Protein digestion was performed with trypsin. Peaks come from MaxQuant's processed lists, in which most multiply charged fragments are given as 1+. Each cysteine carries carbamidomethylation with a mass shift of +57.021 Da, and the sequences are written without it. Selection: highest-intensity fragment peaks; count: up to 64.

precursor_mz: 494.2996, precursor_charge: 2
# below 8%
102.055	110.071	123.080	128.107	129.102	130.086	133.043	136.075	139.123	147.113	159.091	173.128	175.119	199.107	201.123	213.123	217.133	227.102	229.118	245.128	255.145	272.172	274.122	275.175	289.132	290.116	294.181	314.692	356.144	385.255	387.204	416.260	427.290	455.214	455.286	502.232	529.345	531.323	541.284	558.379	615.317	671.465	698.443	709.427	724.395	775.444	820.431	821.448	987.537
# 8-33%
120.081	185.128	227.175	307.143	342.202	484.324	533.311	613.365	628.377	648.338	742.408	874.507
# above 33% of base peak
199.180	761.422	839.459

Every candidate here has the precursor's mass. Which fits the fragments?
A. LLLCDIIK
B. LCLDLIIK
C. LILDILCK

Answer: C
b and y ions that find a matching peak: 6 for A, 6 for B and 8 for C.

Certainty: high
Peak identities:
- 147.113: y1
- 307.143: y2
- 533.311: y4
- 648.338: y5
- 761.422: y6
- 874.507: y7
- 227.175: b2
- 455.286: b4
- 129.102: y1-H2O
- 130.086: y1-NH3
- 289.132: y2-H2O
- 290.116: y2-NH3
- 199.180: a2
- 427.290: a4
- 201.123: internal LD-CO
- 229.118: internal LD
- 274.122: internal LC
- 342.202: internal ILD
- 387.204: internal ILC
- 502.232: internal DILC
- 133.043: imm C(cam)